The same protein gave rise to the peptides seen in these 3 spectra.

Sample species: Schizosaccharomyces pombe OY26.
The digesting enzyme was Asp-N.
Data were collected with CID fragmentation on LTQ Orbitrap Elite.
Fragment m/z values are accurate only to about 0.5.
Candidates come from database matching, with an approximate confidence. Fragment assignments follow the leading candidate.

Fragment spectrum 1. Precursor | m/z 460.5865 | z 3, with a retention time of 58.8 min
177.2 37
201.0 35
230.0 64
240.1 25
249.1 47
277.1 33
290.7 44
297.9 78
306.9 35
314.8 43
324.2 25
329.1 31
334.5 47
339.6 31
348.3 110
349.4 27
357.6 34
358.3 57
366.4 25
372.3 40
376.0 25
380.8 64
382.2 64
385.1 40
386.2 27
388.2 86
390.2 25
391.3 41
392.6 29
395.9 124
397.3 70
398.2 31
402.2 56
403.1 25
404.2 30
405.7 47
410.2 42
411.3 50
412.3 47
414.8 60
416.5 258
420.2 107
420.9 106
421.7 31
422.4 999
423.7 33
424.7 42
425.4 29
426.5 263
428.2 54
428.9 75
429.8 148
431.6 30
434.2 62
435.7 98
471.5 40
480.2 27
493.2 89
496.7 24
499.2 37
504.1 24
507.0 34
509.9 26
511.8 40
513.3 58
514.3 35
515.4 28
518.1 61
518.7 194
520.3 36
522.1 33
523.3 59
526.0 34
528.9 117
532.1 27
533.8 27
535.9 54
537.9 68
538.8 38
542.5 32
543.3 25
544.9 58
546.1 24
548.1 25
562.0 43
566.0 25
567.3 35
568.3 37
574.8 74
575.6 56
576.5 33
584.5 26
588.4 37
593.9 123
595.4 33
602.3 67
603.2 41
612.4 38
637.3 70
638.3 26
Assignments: 324.2: y(3) +FTG | 523.3: y(5) +AK | 637.3: y(6) +N | 422.4: y(11)^3+ | 513.3: b(4) | 612.4: b(5) +V | 528.9: b(9)^2+ | 435.7: b(11)^3+ +FT | 420.2: b(7)-18^2+ | 638.3: y(6) M+1
Interpretation: DLRKVMNAKFTG
How sure: near certain
Other possibilities: none

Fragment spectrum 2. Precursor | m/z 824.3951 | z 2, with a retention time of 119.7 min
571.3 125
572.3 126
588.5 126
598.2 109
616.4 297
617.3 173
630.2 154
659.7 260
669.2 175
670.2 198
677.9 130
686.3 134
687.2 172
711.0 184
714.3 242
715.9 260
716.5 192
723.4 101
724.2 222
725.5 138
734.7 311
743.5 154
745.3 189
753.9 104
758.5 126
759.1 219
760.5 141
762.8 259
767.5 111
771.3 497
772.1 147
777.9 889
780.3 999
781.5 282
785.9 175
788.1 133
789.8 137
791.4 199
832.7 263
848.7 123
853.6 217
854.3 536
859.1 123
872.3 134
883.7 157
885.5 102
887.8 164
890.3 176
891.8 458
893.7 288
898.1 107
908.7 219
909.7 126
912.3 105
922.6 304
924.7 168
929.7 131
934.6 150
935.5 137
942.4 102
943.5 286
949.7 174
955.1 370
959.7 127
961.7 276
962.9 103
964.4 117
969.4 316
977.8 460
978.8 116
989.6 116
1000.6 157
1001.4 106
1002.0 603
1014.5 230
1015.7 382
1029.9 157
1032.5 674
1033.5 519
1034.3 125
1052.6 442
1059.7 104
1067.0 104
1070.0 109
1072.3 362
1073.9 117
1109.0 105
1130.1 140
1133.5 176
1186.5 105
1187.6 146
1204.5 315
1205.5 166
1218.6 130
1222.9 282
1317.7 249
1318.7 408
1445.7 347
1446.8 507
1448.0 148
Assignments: 616.4: y(6) | 1218.6: y(11) | 1133.5: b(10) | 1204.5: b(11) +A | 1317.7: b(12) +L | 1445.7: b(13) +Q | 943.5: y(9)-18 | 885.5: b(8)-18 | 1186.5: b(11)-18 | 1014.5: y(10)-18 or b(9)-18 | 1032.5: y(10) or b(9) | 1205.5: b(11) M+1
Interpretation: DLNSWAESETALQLA
How sure: near certain
Other possibilities: none

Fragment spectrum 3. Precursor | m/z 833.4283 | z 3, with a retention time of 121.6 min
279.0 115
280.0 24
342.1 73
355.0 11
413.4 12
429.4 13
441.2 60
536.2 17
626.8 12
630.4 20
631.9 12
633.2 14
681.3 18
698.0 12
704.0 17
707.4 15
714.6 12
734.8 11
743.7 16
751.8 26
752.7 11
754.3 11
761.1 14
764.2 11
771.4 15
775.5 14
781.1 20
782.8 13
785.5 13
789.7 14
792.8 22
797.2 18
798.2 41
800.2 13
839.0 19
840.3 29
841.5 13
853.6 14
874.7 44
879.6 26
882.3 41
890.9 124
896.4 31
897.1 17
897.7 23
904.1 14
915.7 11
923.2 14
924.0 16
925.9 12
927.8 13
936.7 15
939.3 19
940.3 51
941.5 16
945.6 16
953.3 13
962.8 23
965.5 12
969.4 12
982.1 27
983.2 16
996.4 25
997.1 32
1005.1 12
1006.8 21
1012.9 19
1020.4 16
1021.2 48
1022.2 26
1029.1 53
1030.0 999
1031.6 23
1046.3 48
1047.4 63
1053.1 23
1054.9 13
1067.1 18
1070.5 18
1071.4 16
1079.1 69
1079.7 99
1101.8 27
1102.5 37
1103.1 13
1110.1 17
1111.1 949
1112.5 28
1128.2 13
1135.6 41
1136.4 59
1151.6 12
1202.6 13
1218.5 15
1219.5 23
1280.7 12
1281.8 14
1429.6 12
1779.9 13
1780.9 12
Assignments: 279.0: y(2) +PY | 792.8: y(13)^2+ | 874.7: y(14)^2+ +Y | 1030.0: y(17)^2+ +PNV | 1079.1: y(18)^2+ +V | 1135.6: y(19)^2+ +I | 342.1: b(3) +DII | 441.2: b(4) +V | 840.3: b(14)^2+ | 982.1: b(17)^2+ +LGN | 1111.1: b(19)^2+ +EQ
Interpretation: DIIVPNVYRPLPDWLGNEQPY
How sure: near certain
Other possibilities: none

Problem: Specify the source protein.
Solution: Mannan polymerase II complex anp1 subunit (anp1, O74745).

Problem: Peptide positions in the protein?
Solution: DLRKVMNAKFTG (81-92), DIIVPNVYRPLPDWLGNEQPY (241-261), DLNSWAESETALQLA (262-276).

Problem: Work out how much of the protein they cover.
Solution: Together they cover 48 out of 430 residues (11%).